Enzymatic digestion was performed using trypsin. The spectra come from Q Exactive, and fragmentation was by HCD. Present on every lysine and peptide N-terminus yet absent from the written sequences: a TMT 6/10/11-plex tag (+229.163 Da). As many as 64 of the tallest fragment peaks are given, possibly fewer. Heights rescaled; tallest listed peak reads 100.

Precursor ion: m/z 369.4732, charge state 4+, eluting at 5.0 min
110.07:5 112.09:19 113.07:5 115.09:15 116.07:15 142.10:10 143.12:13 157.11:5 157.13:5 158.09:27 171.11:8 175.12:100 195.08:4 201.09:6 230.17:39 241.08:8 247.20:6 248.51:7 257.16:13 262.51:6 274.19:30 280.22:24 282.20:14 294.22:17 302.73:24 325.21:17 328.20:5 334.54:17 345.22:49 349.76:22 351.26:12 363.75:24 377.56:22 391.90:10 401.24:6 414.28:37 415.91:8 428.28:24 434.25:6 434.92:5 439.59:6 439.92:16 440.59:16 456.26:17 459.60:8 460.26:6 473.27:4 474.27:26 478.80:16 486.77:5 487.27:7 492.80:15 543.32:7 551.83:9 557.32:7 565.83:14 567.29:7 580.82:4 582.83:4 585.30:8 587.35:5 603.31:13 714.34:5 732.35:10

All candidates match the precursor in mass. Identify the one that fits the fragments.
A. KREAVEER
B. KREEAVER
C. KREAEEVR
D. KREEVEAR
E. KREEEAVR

E

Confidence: firm, 99%
Fragment assignments: 112.09 is imm. R-NH3, 143.12 is int. AV-CO, 157.11 is y1-H2O, 158.09 is y1-NH3, 171.11 is int. AV, 175.12 is y1, 201.09 is int. EA, 230.17 is cleaved tag, 248.51 is b2+++, 257.16 is y2-NH3, 274.19 is y2, 294.22 is b1++, 328.20 is y3-NH3, 334.54 is b4+++, 345.22 is y3, 363.75 is b2-NH3++, 377.56 is b5+++, 401.24 is b6+++, 428.28 is b3-NH3++, 456.26 is y4-H2O, 474.27 is y4, 492.80 is b4-NH3++, 557.32 is b5-NH3++, 565.83 is b5++, 585.30 is y5-H2O, 603.31 is y5, 714.34 is y6-H2O, 732.35 is y6